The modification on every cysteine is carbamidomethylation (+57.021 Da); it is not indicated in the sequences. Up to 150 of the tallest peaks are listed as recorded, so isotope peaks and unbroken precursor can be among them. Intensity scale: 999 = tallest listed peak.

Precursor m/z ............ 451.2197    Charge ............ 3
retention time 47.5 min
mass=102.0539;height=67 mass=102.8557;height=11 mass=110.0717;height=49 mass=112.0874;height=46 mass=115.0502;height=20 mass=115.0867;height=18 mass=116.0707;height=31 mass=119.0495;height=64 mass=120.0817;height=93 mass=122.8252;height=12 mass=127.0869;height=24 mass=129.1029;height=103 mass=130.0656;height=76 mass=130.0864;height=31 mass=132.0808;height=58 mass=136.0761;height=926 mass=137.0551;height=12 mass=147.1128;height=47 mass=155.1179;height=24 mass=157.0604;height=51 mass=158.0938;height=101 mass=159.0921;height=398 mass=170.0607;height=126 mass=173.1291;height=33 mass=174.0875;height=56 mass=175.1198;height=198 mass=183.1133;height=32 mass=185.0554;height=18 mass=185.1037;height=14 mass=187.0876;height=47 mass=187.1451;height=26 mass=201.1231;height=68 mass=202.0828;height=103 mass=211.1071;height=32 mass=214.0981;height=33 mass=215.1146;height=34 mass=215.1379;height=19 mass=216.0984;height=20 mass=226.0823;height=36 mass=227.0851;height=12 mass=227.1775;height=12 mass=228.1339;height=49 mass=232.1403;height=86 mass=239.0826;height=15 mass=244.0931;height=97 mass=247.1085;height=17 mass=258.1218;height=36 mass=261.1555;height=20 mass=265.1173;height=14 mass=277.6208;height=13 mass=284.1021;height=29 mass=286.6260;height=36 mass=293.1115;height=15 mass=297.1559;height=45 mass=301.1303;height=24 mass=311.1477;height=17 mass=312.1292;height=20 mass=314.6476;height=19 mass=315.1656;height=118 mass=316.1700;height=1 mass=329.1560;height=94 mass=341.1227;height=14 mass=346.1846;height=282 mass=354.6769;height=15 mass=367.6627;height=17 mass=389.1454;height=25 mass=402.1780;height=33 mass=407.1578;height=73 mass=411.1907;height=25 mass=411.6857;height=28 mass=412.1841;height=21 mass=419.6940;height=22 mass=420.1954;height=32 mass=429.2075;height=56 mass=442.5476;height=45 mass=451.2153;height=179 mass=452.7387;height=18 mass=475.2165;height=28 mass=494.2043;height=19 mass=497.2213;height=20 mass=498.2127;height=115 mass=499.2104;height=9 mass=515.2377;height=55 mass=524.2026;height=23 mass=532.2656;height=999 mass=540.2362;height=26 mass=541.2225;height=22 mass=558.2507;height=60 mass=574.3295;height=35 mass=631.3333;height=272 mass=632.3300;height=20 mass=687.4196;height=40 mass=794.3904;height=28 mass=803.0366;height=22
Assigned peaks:
ion	m/z
y4	532.2656
imm. Y	136.0761
imm. W	159.0921
y3	346.1846
y5	631.3333
y1	175.1198
precursor(3+)	451.2153
b3	315.1656
b2	202.0828
y1-NH3	158.0938
int NE	244.0931
y3-NH3	329.1560
y2	232.1403
int NEY	407.1578
int SL	201.1231
imm. E	102.0539
b5	558.2507
a2	174.0875
b4	429.2075
y4-NH3	515.2377
int LN	228.1339
imm. R-NH3	112.0874
b3-H2O	297.1559
y4-NH3(2+)	258.1218
int NE-H2O	226.0823
y2-NH3	215.1146
int SL-CO	173.1291
int SL-H2O	183.1133
y6	794.3904
b5-H2O	540.2362
b4-H2O	411.1907
int NEY-H2O	389.1454
int WN	301.1303
b5-NH3	541.2225
int NE-CO	216.0984
b2-NH3	185.0554
int EY	293.1115
int EY-CO	265.1173
int NE-H2O iso1	227.0851
b3 iso1	316.1700
Sequences that fit:
  NSLNEYVWNGR (confidence 0.99)
Explained intensity: 73% | Bond coverage: 9 of 10 | Neutral mass: 1350.637 Da

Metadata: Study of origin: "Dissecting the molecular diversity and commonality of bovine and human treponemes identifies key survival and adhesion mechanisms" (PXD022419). The sample: material: cell pellet. Enzyme: trypsin. The peptides were measured on Q Exactive.